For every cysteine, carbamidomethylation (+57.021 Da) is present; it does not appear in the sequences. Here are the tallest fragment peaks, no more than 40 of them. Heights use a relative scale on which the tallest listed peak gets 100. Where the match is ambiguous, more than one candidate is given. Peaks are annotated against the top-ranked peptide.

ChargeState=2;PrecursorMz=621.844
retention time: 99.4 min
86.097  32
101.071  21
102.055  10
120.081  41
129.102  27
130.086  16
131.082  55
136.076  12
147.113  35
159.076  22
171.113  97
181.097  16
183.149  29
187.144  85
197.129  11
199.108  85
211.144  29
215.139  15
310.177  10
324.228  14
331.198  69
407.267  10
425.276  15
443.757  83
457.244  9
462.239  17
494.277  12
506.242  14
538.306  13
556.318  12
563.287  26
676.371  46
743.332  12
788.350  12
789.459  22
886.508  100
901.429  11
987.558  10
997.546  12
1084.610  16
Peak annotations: y1+ = 147.113, y3+ = 331.198, y4+ = 462.239, y5+ = 563.287, y6+ = 676.371, y7+ = 789.459, y8+ = 886.508, y8++ = 443.757, y9+ = 987.558, y9++ = 494.277, y10+ = 1084.610, b2+ = 159.076, y1-H2O+ = 129.102, y1-NH3+ = 130.086, a2+ = 131.082, internal PT-CO = 171.113, internal PT-H2O = 181.097, internal PL-CO = 183.149, internal LT-CO = 187.144, internal LT-H2O = 197.129, internal PT = 199.108, internal PL = 211.144, internal LT = 215.139, internal PLL = 324.228, internal TPLL = 425.276, internal PLLTM = 556.318, immonium L/I = 86.097
Match: SAPTPLLTMPSK, confident
PTMs: none
Chemical formula: C55H95N13O17S
Share of listed intensity explained: 84%
Bond coverage: 9 of 11
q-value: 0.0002
Measured neutral mass: 1241.673 Da

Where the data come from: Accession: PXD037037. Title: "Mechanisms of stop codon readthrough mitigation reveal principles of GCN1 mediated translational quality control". Species in the dataset: Caenorhabditis elegans and Homo sapiens. The proteins had been digested by trypsin. The instrument was Q Exactive HF, and the fragmentation method was HCD.